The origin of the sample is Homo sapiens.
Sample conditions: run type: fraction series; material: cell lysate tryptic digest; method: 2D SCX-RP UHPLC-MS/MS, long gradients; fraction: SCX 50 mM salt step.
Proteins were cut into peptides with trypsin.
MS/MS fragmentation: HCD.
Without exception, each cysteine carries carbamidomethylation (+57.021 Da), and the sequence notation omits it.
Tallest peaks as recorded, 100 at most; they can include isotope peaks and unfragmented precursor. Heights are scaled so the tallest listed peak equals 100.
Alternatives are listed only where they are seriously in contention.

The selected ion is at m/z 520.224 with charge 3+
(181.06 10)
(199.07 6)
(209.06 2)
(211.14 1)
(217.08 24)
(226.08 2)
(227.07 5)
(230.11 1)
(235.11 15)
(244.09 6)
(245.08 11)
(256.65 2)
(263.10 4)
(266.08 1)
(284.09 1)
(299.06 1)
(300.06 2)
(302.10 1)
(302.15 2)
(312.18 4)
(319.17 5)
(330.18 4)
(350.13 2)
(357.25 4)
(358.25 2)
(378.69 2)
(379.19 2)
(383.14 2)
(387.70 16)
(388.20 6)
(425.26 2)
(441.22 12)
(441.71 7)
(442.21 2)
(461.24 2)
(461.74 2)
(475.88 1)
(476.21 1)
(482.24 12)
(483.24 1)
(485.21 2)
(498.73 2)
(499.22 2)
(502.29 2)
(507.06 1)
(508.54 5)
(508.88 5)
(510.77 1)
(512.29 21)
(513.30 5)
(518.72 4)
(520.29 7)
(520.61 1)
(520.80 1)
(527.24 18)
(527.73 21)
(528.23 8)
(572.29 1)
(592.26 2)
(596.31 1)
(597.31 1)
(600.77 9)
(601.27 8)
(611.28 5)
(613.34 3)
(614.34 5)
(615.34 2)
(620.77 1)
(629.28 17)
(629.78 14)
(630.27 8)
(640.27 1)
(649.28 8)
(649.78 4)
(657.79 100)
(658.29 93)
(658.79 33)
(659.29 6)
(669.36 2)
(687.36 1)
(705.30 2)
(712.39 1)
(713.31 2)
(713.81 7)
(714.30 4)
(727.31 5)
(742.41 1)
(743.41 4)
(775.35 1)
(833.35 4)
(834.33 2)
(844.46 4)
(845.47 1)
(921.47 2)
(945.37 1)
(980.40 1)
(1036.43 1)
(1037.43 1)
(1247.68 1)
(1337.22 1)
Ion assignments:
ion	m/z
a_2	217.08
internal-NE-H2O	226.08
b_2-H2O	227.07
internal-NE	244.09
b_2	245.08
b_3-H2O	284.09
b_3	302.10
y_3-NH3	302.15
y_3	319.17
internal-EYG	350.13
y_7^2	441.22
y_4	482.24
y_4 M+1	483.24
y_8^2	498.73
y_9^2	527.24
y_10-NH3^2	592.26
y_10^2	600.77
y_10^2 M+1	601.27
y_5	611.28
y_11-NH3^2	620.77
y_11^2	629.28
y_11^2 M+1	629.78
y_11^2 M+2	630.27
y_12-NH3^2	649.28
y_12-NH3^2 M+1	649.78
y_12^2	657.79
y_13-H2O^2	713.31
y_13-NH3^2	713.81
y_13-NH3^2 M+1	714.30
b_8	834.33
Matches:
1. DQ(deam)GGFGDRNEYGSR, 0.75
2. DQGGFGDRNEYGSR selected as M+1, 0.20